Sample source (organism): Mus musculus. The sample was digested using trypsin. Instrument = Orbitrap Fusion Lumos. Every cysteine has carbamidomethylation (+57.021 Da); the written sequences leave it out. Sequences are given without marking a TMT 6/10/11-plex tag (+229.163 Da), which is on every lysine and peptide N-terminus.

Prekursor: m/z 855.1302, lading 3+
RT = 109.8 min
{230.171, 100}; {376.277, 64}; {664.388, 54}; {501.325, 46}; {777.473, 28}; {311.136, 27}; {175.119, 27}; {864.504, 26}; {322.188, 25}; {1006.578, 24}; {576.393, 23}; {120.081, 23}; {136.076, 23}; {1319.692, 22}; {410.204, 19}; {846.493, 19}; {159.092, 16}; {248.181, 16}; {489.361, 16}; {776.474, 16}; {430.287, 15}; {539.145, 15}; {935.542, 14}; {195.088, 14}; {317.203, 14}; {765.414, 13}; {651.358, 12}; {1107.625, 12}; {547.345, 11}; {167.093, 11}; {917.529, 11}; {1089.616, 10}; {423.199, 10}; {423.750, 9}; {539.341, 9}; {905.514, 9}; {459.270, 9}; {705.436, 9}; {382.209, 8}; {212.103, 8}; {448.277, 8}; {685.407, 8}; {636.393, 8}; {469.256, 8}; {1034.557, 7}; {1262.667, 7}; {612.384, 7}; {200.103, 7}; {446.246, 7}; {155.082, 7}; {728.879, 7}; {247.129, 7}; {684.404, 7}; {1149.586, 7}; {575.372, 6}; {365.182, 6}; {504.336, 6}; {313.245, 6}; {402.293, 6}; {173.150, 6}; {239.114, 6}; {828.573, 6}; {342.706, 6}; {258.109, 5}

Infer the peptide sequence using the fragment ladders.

Since the precursor at m/z 855.1302 has charge 3+, its neutral mass is 2562.369 Da.

The y ions, taken from the C-terminus, build up from water plus a proton (19.018):
y1 376.277: +357.259 = K(+229.16)
y2 489.361: +113.084 = L/I
y3 576.393: +87.032 = S
y4 705.436: +129.043 = E
y5 776.474: +71.038 = A
y6 905.514: +129.040 = E
y7 1034.557: +129.043 = E
y8 1149.586: +115.029 = D
y9 1262.667: +113.081 = L/I
y10 1319.692: +57.025 = G
Delta (MH+ - last y): 1243.68 = a gap (residues unknown)

b fragments, read from the N-terminus, starting with one proton (1.007):
b1 317.203: +316.196 = S with the terminal +229.16
b2 430.287: +113.084 = L/I
b3 501.325: +71.038 = A
b4 664.388: +163.063 = Y
b5 777.473: +113.085 = L/I
b6 864.504: +87.031 = S
b7 935.542: +71.038 = A
b8 1006.578: +71.036 = A
b9 1107.625: +101.047 = T

The complement of y 1319.692 lies 137.07 from b 1107.625: H

SLAYLSAATHGLDEEAESLK matches; calculated mass 2562.358 Da. The ladders do not distinguish L from I.

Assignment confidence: firm, 99%
Annotated peaks: 136.076 is imm(Y) | 167.093 is internal-HG-CO | 195.088 is internal-HG | 230.171 is tag ion | 239.114 is internal-TH | 317.203 is b1 | 376.277 is y1 | 402.293 is a2 | 423.199 is internal-HGLD | 430.287 is b2 | 489.361 is y2 | 501.325 is b3 | 576.393 is y3 | 636.393 is a4 | 651.358 is b11^2 | 664.388 is b4 | 705.436 is y4 | 728.879 is y11^2 | 765.414 is b13^2 | 776.474 is y5 | 777.473 is b5 | 846.493 is b6-H2O | 864.504 is b6 | 905.514 is y6 | 917.529 is b7-H2O | 935.542 is b7 | 1006.578 is b8 | 1034.557 is y7 | 1089.616 is b9-H2O | 1107.625 is b9 | 1149.586 is y8 | 1262.667 is y9 | 1319.692 is y10